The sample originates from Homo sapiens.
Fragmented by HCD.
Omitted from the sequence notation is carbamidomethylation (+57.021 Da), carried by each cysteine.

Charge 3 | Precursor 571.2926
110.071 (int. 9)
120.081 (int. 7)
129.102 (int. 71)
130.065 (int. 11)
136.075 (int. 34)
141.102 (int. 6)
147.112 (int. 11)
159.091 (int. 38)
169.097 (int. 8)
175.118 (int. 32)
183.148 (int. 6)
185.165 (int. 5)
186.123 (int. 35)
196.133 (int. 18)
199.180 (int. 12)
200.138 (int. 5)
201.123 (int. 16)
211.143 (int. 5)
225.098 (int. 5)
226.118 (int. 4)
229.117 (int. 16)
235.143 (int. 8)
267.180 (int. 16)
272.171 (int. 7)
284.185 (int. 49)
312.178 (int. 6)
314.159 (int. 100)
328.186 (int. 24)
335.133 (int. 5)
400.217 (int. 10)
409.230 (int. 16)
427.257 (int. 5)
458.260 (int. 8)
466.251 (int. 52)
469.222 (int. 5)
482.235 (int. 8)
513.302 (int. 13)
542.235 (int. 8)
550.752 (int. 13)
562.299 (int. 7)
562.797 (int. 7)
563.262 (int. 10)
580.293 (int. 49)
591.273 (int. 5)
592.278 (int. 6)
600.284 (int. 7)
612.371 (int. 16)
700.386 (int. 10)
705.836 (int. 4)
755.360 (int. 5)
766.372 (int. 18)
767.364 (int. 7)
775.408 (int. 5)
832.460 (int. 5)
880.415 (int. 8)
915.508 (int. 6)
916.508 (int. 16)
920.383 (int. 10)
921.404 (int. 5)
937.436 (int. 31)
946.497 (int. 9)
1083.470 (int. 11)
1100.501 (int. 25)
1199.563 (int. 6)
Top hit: GKVDIVYGNWNGPHR
ID confidence: firm, 99%
Not ruled out: none
Share of listed intensity explained: 56% | Taxon: Homo sapiens | Residues whose order the peaks leave open: G1-K2, V3-D4
What each peak is: 110.071: imm(H) | 136.075: imm(Y) | 159.091: imm(W) | 169.097: b2-NH3+ | 175.118: y1+ | 186.123: b2+ | 201.123: int. DI-CO | 229.117: int. DI | 267.180: b3-H2O+ | 312.178: y2+ | 328.186: int. VDI | 335.133: int. YGN | 400.217: b4+ | 409.230: y3+ | 427.257: int. VDIV | 466.251: y4+ | 469.222: y8++ | 513.302: b5+ | 542.235: y9-NH3++ | 550.752: y9++ | 563.262: y5-NH3+ | 580.293: y5+ | 600.284: y10++ | 612.371: b6+ | 755.360: y13-NH3++ | 766.372: y6+ | 832.460: b8+ | 880.415: y7+ | 937.436: y8+ | 946.497: b9+ | 1083.470: y9-NH3+ | 1100.501: y9+ | 1199.563: y10+